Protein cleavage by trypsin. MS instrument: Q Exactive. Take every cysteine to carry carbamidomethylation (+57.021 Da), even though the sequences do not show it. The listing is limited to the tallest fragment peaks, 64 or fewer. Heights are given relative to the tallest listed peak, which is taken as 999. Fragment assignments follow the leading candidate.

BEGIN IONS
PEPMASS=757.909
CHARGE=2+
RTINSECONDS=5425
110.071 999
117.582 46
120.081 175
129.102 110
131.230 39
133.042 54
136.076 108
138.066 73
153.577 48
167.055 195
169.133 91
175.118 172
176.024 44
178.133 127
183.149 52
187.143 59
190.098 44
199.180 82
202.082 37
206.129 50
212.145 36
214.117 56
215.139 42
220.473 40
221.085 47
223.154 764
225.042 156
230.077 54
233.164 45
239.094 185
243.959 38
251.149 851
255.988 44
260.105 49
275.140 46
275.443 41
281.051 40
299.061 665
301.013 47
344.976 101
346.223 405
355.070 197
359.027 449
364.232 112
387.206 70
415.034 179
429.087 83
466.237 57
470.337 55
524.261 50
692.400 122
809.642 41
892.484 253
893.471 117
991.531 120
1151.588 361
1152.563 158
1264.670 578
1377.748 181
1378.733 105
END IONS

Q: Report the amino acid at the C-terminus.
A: Arginine, written R.

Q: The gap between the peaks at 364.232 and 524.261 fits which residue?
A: Taking the difference yields 160.029, in agreement with cysteine (C) with carbamidomethylation, residue mass 160.031.

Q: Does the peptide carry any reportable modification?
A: No modification to report.

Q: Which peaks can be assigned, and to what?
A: 110.071 imm. H; 120.081 imm. F; 133.042 imm. C(cam); 175.118 y1; 223.154 a2; 251.149 b2; 260.105 int CV; 346.223 b3-H2O; 364.232 b3; 387.206 int LLC; 466.237 y4; 524.261 b4; 692.400 y6; 892.484 y8; 1151.588 y10; 1264.670 y11; 1377.748 y12

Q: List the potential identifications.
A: HLLCVAELLGSFR (0.99)

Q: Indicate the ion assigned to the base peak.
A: Identity of m/z 110.071: imm. H - the immonium ion of histidine.

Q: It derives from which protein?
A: Uncharacterized protein (NITMOv2_2443, A0A0K2GD21), residues 104 to 116.

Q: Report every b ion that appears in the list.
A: b2, b3 and b4.